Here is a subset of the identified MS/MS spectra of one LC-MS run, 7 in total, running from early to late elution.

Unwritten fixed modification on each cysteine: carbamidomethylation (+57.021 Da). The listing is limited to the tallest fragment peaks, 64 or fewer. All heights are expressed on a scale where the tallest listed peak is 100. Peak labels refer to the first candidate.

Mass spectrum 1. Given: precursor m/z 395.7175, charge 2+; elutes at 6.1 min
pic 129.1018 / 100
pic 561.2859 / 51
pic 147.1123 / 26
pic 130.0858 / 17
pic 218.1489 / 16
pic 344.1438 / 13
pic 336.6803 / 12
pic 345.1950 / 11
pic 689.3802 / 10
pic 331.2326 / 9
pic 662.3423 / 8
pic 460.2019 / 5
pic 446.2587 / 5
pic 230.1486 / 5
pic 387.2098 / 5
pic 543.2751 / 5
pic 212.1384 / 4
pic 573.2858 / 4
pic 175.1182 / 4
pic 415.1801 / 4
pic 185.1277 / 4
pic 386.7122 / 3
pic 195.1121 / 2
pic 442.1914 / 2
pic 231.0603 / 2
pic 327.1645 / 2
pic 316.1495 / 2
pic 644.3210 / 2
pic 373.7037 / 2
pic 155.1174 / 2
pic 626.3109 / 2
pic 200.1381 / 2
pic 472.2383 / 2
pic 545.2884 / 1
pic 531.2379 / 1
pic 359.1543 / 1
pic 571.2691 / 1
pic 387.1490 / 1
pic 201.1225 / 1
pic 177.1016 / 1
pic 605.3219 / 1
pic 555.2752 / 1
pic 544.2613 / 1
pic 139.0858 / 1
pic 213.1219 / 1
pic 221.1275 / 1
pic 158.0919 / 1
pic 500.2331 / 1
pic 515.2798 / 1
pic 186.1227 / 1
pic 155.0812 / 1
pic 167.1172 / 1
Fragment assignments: 147.1123 (y_1 +K), 218.1489 (y_2 +A), 331.2326 (y_3 +L), 446.2587 (y_4 +D), 561.2859 (y_5 +D), 689.3802 (y_6 +K), 345.1950 (y_6++), 230.1486 (b_2 +TK), 460.2019 (b_4 +DD), 573.2858 (b_5 +L), 644.3210 (b_6 +A), 129.1018 (y_1-H2O), 130.0858 (y_1-NH3), 200.1381 (y_2-H2O), 201.1225 (y_2-NH3), 543.2751 (y_5-H2O), 544.2613 (y_5-NH3), 336.6803 (y_6-NH3++), 212.1384 (b_2-H2O), 213.1219 (b_2-NH3), 327.1645 (b_3-H2O), 442.1914 (b_4-H2O), 555.2752 (b_5-H2O), 626.3109 (b_6-H2O), 545.2884 (a_5), 386.7122 (precursor-H2O++), 185.1277 (internal-LA), 231.0603 (internal-DD), 344.1438 (internal-DDL), 359.1543 (internal-KDD), 415.1801 (internal-DDLA), 472.2383 (internal-KDDL)
What it could be:
1. TKDDLAK - 99%

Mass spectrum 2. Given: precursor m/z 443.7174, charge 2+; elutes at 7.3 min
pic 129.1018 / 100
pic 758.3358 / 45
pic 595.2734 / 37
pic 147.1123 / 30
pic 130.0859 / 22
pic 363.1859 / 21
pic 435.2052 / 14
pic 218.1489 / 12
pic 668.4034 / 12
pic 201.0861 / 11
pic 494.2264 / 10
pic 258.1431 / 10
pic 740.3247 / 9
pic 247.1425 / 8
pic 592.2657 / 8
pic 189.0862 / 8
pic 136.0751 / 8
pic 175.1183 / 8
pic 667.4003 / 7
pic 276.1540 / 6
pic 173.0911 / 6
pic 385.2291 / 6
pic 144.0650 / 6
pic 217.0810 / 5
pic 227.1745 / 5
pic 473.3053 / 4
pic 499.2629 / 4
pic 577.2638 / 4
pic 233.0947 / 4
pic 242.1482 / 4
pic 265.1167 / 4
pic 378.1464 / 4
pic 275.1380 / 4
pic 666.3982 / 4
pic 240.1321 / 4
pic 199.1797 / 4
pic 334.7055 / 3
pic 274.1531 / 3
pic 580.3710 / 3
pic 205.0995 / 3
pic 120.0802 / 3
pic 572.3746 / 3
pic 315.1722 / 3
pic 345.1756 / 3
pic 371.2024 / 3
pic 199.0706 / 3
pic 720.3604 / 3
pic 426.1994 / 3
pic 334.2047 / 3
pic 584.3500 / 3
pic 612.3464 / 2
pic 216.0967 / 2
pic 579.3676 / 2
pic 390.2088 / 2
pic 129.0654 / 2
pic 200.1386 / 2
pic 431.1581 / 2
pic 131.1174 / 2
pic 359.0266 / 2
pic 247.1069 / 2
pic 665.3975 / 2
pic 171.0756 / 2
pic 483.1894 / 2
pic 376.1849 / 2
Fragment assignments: 147.1123 (y_1 +K), 276.1540 (y_2 +E), 363.1859 (y_3 +S), 494.2264 (y_4 +M), 595.2734 (y_5 +T), 758.3358 (y_6 +Y), 740.3247 (b_6), 129.1018 (y_1-H2O), 130.0859 (y_1-NH3), 258.1431 (y_2-H2O), 345.1756 (y_3-H2O), 577.2638 (y_5-H2O), 274.1531 (b_2-H2O), 275.1380 (b_2-NH3), 376.1849 (b_3-NH3), 435.2052 (precursor-NH3++), 189.0862 (internal-SE-CO), 199.0706 (internal-SE-H2O), 205.0995 (internal-TM-CO), 217.0810 (internal-SE), 233.0947 (internal-TM), 247.1069 (internal-YT-H2O), 265.1167 (internal-YT), 483.1894 (internal-YTMS), 136.0751 (Y immonium)
What it could be:
1. KYTMSEK - 99%

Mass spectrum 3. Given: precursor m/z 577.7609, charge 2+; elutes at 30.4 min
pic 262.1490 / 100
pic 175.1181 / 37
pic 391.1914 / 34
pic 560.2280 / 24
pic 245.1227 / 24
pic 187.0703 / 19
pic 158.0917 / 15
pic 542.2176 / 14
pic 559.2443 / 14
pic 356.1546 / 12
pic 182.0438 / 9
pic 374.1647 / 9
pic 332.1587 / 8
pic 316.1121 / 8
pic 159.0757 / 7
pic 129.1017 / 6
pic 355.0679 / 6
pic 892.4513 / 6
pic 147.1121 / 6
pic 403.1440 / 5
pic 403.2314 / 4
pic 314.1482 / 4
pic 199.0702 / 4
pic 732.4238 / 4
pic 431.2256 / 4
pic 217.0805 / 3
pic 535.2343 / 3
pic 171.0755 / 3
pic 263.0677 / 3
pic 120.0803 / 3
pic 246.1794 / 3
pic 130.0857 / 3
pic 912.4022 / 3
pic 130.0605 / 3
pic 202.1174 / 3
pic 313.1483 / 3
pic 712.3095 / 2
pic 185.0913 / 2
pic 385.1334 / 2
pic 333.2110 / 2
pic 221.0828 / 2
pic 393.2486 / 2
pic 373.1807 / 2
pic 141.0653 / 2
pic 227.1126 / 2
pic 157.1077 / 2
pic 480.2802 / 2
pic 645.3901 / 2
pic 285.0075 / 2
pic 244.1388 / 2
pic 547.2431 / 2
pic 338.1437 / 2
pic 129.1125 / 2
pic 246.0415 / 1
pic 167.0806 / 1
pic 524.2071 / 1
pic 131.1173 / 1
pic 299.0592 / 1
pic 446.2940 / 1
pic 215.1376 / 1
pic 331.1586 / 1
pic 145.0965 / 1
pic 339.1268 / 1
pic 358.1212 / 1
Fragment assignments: 147.1121 (y_1 +K), 246.1794 (y_2 +V), 333.2110 (y_3 +S), 446.2940 (y_4 +L), 645.3901 (y_6 +AQ), 732.4238 (y_7 +S), 892.4513 (y_8 +C), 263.0677 (b_2 +DM[Oxidation]), 129.1017 (y_1-H2O), 130.0857 (y_1-NH3), 199.0702 (b_2-CH4SO)
What it could be:
1. DM[Oxidation]CSAQLSVK - 90%

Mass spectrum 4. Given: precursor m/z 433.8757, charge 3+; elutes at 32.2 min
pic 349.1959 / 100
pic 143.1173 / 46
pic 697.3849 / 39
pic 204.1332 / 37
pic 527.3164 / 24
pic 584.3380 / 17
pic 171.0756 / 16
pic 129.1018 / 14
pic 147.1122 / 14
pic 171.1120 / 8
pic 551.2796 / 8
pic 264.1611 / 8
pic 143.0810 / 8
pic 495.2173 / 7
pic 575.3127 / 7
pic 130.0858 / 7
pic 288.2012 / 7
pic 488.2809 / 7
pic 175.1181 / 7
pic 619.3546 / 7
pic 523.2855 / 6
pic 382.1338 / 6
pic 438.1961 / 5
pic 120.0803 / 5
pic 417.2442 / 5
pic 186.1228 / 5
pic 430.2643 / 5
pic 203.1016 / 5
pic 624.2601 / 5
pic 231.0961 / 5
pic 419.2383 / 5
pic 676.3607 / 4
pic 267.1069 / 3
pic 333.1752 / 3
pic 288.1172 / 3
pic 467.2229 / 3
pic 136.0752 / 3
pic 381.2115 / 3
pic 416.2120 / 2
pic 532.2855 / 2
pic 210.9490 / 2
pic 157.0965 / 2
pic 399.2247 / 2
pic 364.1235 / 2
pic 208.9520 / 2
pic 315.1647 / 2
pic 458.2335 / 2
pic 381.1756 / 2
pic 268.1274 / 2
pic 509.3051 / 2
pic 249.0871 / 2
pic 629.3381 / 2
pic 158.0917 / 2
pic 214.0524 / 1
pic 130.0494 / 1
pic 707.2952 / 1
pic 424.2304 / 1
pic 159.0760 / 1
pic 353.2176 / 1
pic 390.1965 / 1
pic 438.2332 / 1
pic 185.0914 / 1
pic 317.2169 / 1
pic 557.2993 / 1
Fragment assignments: 175.1181 (y_1 +R), 288.2012 (y_2 +L), 417.2442 (y_3 +E), 488.2809 (y_4 +A), 575.3127 (y_5 +S), 676.3607 (y_6 +T), 267.1069 (b_2 +HE), 382.1338 (b_3 +D), 495.2173 (b_4 +L), 624.2601 (b_5 +E), 158.0917 (y_1-NH3), 557.2993 (y_5-H2O), 364.1235 (b_3-H2O), 707.2952 (b_6-H2O), 467.2229 (a_4)
What it could be:
1. HEDLETSAELR - 90%

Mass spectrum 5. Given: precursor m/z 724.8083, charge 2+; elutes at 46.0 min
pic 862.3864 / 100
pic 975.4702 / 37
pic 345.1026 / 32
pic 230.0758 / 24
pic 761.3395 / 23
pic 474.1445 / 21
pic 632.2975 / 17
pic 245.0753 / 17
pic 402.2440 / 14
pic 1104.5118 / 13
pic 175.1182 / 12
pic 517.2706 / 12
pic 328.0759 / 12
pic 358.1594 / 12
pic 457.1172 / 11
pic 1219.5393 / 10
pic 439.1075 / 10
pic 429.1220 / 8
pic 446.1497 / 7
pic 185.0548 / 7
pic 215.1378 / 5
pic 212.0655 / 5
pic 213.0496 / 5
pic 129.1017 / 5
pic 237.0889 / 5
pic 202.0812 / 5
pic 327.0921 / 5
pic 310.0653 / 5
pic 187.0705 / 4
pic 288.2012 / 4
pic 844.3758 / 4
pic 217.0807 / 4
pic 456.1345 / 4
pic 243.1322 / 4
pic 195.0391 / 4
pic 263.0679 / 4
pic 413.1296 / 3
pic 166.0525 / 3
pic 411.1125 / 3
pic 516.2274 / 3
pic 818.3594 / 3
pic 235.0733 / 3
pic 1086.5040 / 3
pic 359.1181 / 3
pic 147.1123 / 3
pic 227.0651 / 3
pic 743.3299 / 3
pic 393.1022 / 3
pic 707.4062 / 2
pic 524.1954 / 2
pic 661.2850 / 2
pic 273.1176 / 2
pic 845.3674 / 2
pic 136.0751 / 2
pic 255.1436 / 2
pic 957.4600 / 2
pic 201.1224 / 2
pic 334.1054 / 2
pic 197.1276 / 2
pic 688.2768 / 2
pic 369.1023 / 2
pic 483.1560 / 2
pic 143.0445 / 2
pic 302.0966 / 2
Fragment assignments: 175.1182 (y_1 +R), 288.2012 (y_2 +I), 402.2440 (y_3 +N), 517.2706 (y_4 +D), 632.2975 (y_5 +D), 761.3395 (y_6 +E), 862.3864 (y_7 +T), 975.4702 (y_8 +I), 1104.5118 (y_9 +E), 1219.5393 (y_10 +D), 230.0758 (b_2 +DN), 345.1026 (b_3 +D), 474.1445 (b_4 +E), 688.2768 (b_6 +IT), 743.3299 (y_6-H2O), 844.3758 (y_7-H2O), 845.3674 (y_7-NH3), 957.4600 (y_8-H2O), 1086.5040 (y_9-H2O), 212.0655 (b_2-H2O), 213.0496 (b_2-NH3), 327.0921 (b_3-H2O), 328.0759 (b_3-NH3), 456.1345 (b_4-H2O), 457.1172 (b_4-NH3), 202.0812 (a_2), 446.1497 (a_4), 197.1276 (internal-IT-H2O), 215.1378 (internal-IT), 217.0807 (internal-DE-CO), 227.0651 (internal-DE-H2O), 243.1322 (internal-EI), 245.0753 (internal-DE), 358.1594 (internal-DEI), 359.1181 (internal-NDE)
What it could be:
1. DNDEITEDDNIR - 99%

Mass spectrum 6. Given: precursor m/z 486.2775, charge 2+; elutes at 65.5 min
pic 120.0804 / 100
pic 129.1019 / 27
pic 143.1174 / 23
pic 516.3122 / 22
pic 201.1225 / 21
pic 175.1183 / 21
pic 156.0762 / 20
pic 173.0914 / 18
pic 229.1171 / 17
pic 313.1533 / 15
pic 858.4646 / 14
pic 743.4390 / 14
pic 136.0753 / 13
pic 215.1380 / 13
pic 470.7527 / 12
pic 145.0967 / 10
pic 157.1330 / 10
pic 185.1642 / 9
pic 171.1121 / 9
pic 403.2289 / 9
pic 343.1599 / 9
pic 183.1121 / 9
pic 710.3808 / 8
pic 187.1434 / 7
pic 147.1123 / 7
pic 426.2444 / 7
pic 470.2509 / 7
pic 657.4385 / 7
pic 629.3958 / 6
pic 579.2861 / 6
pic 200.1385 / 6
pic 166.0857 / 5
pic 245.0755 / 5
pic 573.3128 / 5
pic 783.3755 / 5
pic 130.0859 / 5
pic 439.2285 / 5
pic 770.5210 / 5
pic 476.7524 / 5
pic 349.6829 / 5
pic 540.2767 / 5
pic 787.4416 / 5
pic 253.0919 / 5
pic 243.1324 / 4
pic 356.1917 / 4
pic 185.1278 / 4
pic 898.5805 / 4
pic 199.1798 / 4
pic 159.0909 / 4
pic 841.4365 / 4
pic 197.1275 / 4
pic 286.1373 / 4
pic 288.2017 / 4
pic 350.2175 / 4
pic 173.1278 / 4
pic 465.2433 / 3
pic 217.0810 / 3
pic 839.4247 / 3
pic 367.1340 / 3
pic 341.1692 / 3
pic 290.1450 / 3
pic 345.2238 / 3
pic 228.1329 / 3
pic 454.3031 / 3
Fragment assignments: 175.1183 (y_1 +R), 290.1450 (y_2 +D), 403.2289 (y_3 +L), 516.3122 (y_4 +L), 629.3958 (y_5 +I), 743.4390 (y_6 +N), 858.4646 (y_7 +D), 229.1171 (b_2 +LD), 343.1599 (b_3 +N), 841.4365 (y_7-NH3), 201.1225 (a_2), 454.3031 (internal-NILL)
What it could be:
1. LDNILLDR - 99%

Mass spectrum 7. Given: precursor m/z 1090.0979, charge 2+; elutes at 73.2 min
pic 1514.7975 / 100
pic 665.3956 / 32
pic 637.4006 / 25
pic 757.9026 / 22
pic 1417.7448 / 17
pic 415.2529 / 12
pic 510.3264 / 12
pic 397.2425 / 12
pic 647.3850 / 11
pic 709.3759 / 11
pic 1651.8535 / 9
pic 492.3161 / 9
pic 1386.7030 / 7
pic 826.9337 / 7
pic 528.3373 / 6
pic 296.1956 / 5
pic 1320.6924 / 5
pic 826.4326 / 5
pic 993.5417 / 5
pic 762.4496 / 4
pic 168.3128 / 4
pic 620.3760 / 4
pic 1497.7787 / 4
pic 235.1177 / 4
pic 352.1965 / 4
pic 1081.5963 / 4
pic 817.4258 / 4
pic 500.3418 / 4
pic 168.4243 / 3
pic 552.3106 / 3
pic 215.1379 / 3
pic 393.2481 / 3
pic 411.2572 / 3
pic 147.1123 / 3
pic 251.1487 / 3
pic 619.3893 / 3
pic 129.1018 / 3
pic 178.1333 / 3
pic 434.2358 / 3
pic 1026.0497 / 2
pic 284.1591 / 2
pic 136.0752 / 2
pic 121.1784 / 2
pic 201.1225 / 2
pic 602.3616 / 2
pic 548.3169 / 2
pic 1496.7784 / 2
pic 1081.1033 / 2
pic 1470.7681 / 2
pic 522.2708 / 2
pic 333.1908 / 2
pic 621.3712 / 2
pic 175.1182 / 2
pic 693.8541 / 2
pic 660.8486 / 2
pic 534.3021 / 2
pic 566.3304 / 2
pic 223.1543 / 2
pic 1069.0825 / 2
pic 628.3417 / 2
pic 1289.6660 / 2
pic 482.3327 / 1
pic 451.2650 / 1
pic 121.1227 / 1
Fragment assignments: 147.1123 (y_1 +K), 522.2708 (y_4 +PMF), 993.5417 (y_8), 1320.6924 (y_11 +PTE), 660.8486 (y_11++), 1417.7448 (y_12 +P), 709.3759 (y_12++), 1514.7975 (y_13 +P), 757.9026 (y_13++), 1651.8535 (y_14 +H), 826.4326 (y_14++), 215.1379 (b_2 +LT), 415.2529 (b_4 +VT), 528.3373 (b_5 +L), 665.3956 (b_6 +H), 762.4496 (b_7 +P), 129.1018 (y_1-H2O), 1496.7784 (y_13-H2O), 1497.7787 (y_13-NH3), 817.4258 (y_14-H2O++), 296.1956 (b_3-H2O), 397.2425 (b_4-H2O), 510.3264 (b_5-H2O), 647.3850 (b_6-H2O), 500.3418 (a_5), 637.4006 (a_6), 201.1225 (internal-TV), 223.1543 (internal-LH-CO), 235.1177 (internal-HP), 251.1487 (internal-LH), 352.1965 (internal-TLH), 451.2650 (internal-VTLH), 826.9337 (y_14++ 13C)
What it could be:
1. LTVTLHPPPTETTLRPMFK - 99%

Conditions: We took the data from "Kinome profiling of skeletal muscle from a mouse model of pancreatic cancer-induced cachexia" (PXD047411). The biological material was derived from Mus musculus. The study examines how pancreatic cancer-induced cachexia changes the active kinome of skeletal muscle. Mice received orthotopic pancreatic cancer cells or a sham surgery. Quadriceps muscle was collected when tumour-bearing mice showed cachexia and was profiled by kinase inhibitor bead enrichment and LC-MS/MS. The digest was prepared with trypsin. Acquisition details: instrument Q Exactive HF, fragmentation HCD.